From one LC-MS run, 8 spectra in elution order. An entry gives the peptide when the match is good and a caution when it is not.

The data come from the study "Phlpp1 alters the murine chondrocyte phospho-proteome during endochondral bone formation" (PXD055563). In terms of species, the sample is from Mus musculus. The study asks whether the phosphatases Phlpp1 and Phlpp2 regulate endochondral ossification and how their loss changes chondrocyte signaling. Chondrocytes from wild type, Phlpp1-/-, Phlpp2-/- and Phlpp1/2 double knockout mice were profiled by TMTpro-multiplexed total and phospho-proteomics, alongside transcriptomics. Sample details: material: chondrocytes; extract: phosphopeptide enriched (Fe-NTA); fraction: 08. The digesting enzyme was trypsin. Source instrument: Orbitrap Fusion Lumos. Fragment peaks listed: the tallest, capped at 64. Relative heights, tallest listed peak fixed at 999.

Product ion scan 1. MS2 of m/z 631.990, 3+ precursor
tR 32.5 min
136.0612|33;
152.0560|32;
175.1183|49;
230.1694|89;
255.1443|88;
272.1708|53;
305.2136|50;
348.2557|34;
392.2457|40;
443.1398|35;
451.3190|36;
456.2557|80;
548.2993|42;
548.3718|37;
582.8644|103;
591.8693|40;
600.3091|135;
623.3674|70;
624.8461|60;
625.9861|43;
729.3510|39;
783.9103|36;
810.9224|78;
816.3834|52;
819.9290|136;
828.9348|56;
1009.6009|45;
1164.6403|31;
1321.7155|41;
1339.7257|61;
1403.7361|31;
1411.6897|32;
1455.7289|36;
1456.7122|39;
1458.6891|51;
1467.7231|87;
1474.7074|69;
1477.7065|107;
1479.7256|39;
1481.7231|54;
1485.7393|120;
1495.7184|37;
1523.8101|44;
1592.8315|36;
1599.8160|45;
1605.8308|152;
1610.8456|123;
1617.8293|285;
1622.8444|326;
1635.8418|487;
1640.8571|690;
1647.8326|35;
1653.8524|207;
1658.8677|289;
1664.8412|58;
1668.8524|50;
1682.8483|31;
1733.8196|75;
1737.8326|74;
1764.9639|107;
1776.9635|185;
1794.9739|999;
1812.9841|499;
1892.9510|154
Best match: [TMTpro]-SSS[Phospho]K[TMTpro]SEGSPSPR, probability 0.55; or [TMTpro]-SS[Phospho]SK[TMTpro]SEGSPSPR, probability 0.35
Same sequence; the site is what is uncertain.
Interpreted peaks, assuming the first: y6+ 600.31 | y2-NH3+ 255.14 | y4+ 456.26 | y9++ 624.85 | y2+ 272.17 | y8+ 816.38 | cleaved tag 305.21 | y1+ 175.12 | parent-H2O+++ 625.99 | b3-H3PO4+ 548.30 | b1+ 392.25 | y7+ 729.35

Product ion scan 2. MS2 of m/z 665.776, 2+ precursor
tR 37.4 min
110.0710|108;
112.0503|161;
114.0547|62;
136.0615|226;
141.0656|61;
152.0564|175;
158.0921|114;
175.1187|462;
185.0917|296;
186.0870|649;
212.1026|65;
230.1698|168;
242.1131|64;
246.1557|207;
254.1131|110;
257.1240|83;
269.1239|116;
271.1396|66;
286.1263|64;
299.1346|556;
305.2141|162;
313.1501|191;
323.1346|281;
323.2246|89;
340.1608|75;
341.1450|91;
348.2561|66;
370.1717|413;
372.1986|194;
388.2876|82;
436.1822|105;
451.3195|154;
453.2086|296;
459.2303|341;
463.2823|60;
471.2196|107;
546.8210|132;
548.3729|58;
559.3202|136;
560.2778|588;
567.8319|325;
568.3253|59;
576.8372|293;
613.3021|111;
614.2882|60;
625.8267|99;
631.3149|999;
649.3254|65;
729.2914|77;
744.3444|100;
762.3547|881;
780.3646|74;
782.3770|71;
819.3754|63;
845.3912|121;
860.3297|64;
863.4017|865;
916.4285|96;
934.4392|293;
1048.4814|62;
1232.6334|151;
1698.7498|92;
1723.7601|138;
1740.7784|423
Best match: [Acetyl]-AANATMATSGS[Phospho]AR, probability 0.50; or [Acetyl]-AANATMATS[Phospho]GSAR, probability 0.45
Same sequence; the site is what is uncertain.
Interpreted peaks, assuming the first: y7-H3PO4+ 631.31 | y8-H3PO4+ 762.35 | y9-H3PO4+ 863.40 | internal AN 186.09 | y6-H3PO4+ 560.28 | b3+ 299.13 | y1+ 175.12 | b4+ 370.17 | y5-H3PO4+ 459.23 | b2+ 185.09 | b5-H2O+ 453.21 | y10-H3PO4+ 934.44 | y2+ 246.16 | y4-H3PO4+ 372.20 | y1-NH3+ 158.09 | b5+ 471.22 | internal ANA 257.12 | y7+ 729.29 | a3+ 271.14 | y8+ 860.33 | b1+ 114.05 | y11-H3PO4+ 1048.48

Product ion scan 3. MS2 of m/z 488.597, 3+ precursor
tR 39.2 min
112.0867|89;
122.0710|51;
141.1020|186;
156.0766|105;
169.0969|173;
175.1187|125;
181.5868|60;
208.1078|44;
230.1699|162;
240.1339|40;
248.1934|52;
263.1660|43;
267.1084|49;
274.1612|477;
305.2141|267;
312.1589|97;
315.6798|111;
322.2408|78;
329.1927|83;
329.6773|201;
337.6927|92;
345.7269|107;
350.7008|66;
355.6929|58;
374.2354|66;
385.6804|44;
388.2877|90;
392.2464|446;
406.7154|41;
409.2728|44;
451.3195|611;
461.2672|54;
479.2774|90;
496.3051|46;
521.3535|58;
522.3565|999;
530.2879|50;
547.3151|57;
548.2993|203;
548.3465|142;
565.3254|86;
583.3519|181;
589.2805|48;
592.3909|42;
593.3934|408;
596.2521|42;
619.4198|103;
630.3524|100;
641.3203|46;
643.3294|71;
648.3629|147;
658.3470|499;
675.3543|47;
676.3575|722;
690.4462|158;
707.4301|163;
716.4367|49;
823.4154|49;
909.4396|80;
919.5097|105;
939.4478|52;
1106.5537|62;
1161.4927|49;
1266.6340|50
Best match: [TMTpro]-SSS[Phospho]QPAAK[TMTpro], probability 0.95
Calculated mass: 1462.7678 Da
Explained intensity: 48%
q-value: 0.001
Interpreted peaks: y2+ 522.36 | b4-H3PO4+ 676.36 | y1+ 451.32 | b1+ 392.25 | y3+ 593.39 | cleaved tag 305.21 | b3-H3PO4+ 548.30 | internal PA-CO 141.10 | internal PA 169.10 | y4+ 690.45 | y4++ 345.73 | b2+ 479.28 | b2-H2O+ 461.27 | internal PAA 240.13

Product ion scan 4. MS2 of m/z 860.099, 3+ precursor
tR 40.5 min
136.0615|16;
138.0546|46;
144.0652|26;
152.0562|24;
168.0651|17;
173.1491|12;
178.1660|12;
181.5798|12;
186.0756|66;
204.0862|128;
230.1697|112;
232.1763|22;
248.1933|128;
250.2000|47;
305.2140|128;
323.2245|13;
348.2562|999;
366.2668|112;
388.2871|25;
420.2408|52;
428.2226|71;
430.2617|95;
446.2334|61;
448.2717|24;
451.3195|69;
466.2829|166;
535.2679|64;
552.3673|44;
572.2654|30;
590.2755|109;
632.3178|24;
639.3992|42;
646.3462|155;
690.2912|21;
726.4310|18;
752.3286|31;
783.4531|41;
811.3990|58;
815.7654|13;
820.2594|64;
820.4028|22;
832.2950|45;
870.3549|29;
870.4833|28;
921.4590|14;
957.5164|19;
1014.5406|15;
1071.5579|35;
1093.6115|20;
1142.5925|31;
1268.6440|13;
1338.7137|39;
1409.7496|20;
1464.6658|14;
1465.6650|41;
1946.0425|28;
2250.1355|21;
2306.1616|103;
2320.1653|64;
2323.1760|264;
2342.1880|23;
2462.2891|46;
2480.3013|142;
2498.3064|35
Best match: [TMTpro]-DDK[TMTpro]GSTGS[Phospho]AGGSSGSSTK[TMTpro], probability 0.50; or [TMTpro]-DDK[TMTpro]GS[Phospho]TGSAGGSSGSSTK[TMTpro], probability 0.30; or [TMTpro]-DDK[TMTpro]GST[Phospho]GSAGGSSGSSTK[TMTpro], probability 0.15
Same sequence; the site is what is uncertain.
Interpreted peaks, assuming the first: cleaved tag 305.21 | y1+ 451.32 | b2+ 535.27 | b1+ 420.24 | y2+ 552.37 | y3+ 639.40 | y5+ 783.45 | b8-H3PO4+ 1338.71 | y9+ 1071.56 | y10+ 1142.59 | y16-H3PO4+ 1946.04 | y6+ 870.48 | b9-H3PO4+ 1409.75 | b5-H2O+ 1093.61 | y7+ 957.52 | y4+ 726.43 | y8+ 1014.54 | b15-H3PO4++ 921.46 | y12-H3PO4+ 1268.64

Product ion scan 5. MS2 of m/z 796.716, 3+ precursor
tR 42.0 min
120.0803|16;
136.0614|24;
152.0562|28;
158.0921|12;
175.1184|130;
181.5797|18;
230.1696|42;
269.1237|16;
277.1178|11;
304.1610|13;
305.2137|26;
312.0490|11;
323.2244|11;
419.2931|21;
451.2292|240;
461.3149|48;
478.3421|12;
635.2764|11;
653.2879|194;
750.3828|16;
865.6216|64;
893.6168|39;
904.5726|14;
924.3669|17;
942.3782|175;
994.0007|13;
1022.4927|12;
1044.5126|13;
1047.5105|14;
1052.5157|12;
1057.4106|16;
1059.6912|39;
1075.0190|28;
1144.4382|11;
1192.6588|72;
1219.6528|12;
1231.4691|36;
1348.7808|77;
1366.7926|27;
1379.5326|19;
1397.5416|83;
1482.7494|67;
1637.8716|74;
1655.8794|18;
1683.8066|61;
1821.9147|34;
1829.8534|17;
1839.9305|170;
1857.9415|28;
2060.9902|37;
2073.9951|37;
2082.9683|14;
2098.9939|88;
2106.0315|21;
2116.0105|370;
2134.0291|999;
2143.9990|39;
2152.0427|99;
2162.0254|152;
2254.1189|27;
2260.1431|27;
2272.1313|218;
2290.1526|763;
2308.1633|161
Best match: [TMTpro]-RK[TMTpro]PS[Phospho]SSDSSDSDFER, probability 0.95
Calculated mass: 2387.1251 Da
Explained intensity: 29%
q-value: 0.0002
Interpreted peaks: y3+ 451.23 | y5+ 653.29 | y8+ 942.38 | b12-H3PO4+ 1839.93 | y1+ 175.12 | y13-H3PO4+ 1397.54 | b7-H3PO4+ 1348.78 | b10-H3PO4+ 1637.87 | a2+ 865.62 | b1+ 461.31 | b4-H3PO4+ 1059.69 | b2+ 893.62 | y11+ 1231.47 | cleaved tag 305.21 | y8-H2O+ 924.37 | y14-H3PO4+ 1829.85 | imm. F 120.08 | y9+ 1057.41 | y2+ 304.16 | b13-H3PO4++ 994.00 | y1-NH3+ 158.09 | y10+ 1144.44 | y5-H2O+ 635.28

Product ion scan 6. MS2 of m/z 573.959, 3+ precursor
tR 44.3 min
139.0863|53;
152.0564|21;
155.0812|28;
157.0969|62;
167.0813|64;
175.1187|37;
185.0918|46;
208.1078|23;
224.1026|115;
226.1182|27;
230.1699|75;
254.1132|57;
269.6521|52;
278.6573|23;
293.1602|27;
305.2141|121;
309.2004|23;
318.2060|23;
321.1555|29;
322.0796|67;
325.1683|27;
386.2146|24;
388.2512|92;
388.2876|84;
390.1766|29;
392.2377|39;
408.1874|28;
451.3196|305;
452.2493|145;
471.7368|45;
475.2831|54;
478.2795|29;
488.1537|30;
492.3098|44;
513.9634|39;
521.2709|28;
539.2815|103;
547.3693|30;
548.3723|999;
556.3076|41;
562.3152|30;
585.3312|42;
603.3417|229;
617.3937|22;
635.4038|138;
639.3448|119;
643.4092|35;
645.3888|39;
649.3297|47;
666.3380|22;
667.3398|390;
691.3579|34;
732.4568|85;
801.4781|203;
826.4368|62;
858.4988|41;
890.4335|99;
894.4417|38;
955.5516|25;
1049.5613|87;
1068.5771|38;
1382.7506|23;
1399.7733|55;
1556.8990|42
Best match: [TMTpro]-M[Oxidation]SQPGS[Phospho]PSPK[TMTpro], probability 0.99
Calculated mass: 1718.8560 Da
Explained intensity: 69%
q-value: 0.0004
Interpreted peaks: y2+ 548.37 | b3+ 667.34 | y1+ 451.32 | b3-CH4SO+ 603.34 | y5-H3PO4+ 801.48 | b1+ 452.25 | y3+ 635.40 | cleaved tag 305.21 | a3+ 639.34 | b2+ 539.28 | b6-H3PO4+ 890.43 | y4+ 732.46 | internal PGS[Phospho] 322.08 | internal PS-H2O 167.08 | internal PS-CO 157.10 | b2-CH4SO+ 475.28 | b3-H2O+ 649.33 | internal PS 185.09 | y6-H3PO4+ 858.50 | y7-H3PO4++ 478.28 | b2-H2O+ 521.27 | internal PG 155.08 | internal QP 226.12 | y7-H3PO4+ 955.55 | y3-H2O++ 309.20 | y3++ 318.21 | y3-H2O+ 617.39

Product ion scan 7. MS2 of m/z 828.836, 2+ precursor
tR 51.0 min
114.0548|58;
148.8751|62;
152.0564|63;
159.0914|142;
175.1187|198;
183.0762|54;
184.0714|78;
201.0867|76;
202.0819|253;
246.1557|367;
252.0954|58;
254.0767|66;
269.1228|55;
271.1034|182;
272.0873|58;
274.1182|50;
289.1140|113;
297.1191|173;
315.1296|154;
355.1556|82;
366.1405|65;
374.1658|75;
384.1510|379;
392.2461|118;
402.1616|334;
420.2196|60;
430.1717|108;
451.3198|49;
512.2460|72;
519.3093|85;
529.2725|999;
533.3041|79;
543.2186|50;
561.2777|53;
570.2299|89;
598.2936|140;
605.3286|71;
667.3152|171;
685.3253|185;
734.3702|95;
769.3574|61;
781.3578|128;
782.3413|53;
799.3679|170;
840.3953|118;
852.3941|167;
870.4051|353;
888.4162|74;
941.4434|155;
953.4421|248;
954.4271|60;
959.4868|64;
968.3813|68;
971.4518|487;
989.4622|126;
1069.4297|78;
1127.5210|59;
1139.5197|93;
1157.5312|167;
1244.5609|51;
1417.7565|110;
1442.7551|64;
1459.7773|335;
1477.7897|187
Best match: [Acetyl]-ASNSWTANSS[Phospho]PGEAR, probability 0.95
Calculated mass: 1655.6577 Da
Explained intensity: 61%
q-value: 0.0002
Interpreted peaks: y5+ 529.27 | y10-H3PO4+ 971.45 | b4-H2O+ 384.15 | y2+ 246.16 | y9-H3PO4+ 870.41 | b4+ 402.16 | internal SN 202.08 | y1+ 175.12 | y7-H3PO4+ 685.33 | internal SNS-H2O 271.10 | b3-H2O+ 297.12 | y8-H3PO4+ 799.37 | y11-H3PO4+ 1157.53 | b3+ 315.13 | imm. W 159.09 | y6-H3PO4+ 598.29 | internal SNS 289.11 | b5-H2O+ 570.23 | y10+ 1069.43 | internal SN-H2O 184.07 | b2+ 201.09 | a4+ 374.17 | y5-NH3+ 512.25 | y9+ 968.38 | b1+ 114.05 | b2-H2O+ 183.08 | y12-H3PO4+ 1244.56 | internal SW 274.12

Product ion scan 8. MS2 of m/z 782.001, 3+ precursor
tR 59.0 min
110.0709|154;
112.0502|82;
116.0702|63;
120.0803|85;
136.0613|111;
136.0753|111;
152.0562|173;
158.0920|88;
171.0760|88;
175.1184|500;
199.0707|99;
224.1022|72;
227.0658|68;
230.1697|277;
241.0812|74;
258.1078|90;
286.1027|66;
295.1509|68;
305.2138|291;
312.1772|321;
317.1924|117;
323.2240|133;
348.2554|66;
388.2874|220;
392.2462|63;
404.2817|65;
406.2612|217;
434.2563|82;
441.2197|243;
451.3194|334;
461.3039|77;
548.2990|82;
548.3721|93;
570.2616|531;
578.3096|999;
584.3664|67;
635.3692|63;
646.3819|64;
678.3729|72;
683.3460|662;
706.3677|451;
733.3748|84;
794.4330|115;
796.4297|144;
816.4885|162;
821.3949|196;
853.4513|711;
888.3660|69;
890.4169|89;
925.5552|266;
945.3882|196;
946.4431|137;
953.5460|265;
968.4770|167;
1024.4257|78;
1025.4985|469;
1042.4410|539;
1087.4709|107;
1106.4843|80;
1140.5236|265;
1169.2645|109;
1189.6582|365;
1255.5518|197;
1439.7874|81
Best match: [TMTpro]-TGDQDS[Phospho]TDDGDGLLEEHR, probability 0.80; or [TMTpro]-TGDQDST[Phospho]DDGDGLLEEHR, probability 0.15
Same sequence; the site is what is uncertain.
Interpreted peaks, assuming the first: b3+ 578.31 | y7+ 853.45 | y5+ 683.35 | y4+ 570.26 | y1+ 175.12 | y9+ 1025.50 | b4+ 706.37 | y2+ 312.18 | cleaved tag 305.21 | y10+ 1140.52 | y3+ 441.22 | b1+ 406.26 | y11+ 1255.55 | b5+ 821.39 | y8+ 968.48 | imm. H 110.07 | y6+ 796.43 | b6-H3PO4+ 890.42 | y1-NH3+ 158.09 | b8-H3PO4+ 1106.48 | a4+ 678.37 | y2-NH3+ 295.15